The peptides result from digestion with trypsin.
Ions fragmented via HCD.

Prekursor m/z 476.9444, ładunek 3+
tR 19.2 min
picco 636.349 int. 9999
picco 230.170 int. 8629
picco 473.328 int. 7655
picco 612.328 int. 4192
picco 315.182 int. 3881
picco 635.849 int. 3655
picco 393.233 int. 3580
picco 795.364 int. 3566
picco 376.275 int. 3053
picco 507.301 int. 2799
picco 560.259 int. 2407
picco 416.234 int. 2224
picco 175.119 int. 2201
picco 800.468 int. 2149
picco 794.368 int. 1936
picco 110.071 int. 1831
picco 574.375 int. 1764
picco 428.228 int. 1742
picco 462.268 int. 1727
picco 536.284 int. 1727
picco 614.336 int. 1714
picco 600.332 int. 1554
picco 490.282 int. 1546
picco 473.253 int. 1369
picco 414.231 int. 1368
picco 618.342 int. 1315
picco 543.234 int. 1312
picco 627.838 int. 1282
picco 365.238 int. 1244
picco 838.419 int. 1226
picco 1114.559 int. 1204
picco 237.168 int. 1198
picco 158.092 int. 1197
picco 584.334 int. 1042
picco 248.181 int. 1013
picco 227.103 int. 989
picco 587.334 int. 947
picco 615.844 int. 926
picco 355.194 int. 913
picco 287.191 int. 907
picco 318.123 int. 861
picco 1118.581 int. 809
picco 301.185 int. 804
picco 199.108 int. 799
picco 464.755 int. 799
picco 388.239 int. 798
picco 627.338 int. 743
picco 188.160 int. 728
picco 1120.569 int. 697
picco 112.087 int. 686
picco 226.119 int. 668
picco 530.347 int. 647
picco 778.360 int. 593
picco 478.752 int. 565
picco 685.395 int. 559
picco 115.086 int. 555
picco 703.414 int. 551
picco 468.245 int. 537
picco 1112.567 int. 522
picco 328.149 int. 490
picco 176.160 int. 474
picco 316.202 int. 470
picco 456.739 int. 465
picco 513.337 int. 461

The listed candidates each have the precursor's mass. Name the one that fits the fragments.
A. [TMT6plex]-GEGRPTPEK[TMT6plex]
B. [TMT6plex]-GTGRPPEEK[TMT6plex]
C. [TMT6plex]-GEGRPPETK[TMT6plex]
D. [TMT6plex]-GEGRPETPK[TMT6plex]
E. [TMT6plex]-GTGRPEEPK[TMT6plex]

The peptide is [TMT6plex]-GEGRPETPK[TMT6plex] (D).

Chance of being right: 0.99
Fragment annotation:
112.087 → immonium R-17
230.170 → tag ion
237.168 → y2^2
287.191 → b1
315.182 → b4^2
328.149 → internal-PET
355.194 → b5-17^2
376.275 → y1
388.239 → a2
416.234 → b2
428.228 → b6^2
473.253 → b3
473.328 → y2
478.752 → b7^2
507.301 → y7^2
574.375 → y3
612.328 → b4-17
703.414 → y4
800.468 → y5
838.419 → b6-17